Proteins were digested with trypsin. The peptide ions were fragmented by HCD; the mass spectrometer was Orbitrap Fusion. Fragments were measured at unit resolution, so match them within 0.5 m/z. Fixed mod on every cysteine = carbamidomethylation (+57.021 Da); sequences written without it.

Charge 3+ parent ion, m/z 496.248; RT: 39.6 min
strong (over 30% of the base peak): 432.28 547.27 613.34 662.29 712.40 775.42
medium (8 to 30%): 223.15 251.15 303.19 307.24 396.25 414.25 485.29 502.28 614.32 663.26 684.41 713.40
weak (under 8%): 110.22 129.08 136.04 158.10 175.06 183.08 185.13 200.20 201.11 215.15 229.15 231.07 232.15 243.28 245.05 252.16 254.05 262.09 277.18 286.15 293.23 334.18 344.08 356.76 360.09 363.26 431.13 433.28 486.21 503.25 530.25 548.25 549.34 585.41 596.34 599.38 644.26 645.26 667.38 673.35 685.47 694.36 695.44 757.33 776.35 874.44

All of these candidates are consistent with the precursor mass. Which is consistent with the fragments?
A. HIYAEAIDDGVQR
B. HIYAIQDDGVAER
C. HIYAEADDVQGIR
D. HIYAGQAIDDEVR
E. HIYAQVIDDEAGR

Choose E, HIYAQVIDDEAGR. Looking at matched b and y ions, we get 9 for A, 6 for B, 9 for C, 5 for D and 16 for E.

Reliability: 0.99
Annotated peaks: y6+ at 662.29 | b5+ at 613.34 | b6+ at 712.40 | y5+ at 547.27 | y4+ at 432.28 | y7+ at 775.42 | b4+ at 485.29 | b2+ at 251.15 | y3+ at 303.19 | b3+ at 414.25 | a2+ at 223.15 | y6+ 13C at 663.26 | a6+ at 684.41 | b5++ at 307.24 | b5+ 13C at 614.32 | b6+ 13C at 713.40 | b3-H2O+ at 396.25 | y1+ at 175.06 | y7+ 13C at 776.35 | y8+ at 874.44 | y5+ 13C at 548.25 | y2+ at 232.15 | y3-NH3+ at 286.15 | y2-NH3+ at 215.15 | y1-NH3+ at 158.10 | b4+ 13C at 486.21 | y5-NH3+ at 530.25 | immonium Y at 136.04 | y4+ 13C at 433.28 | b5-NH3+ at 596.34 | b6++ at 356.76 | b6-H2O+ at 694.36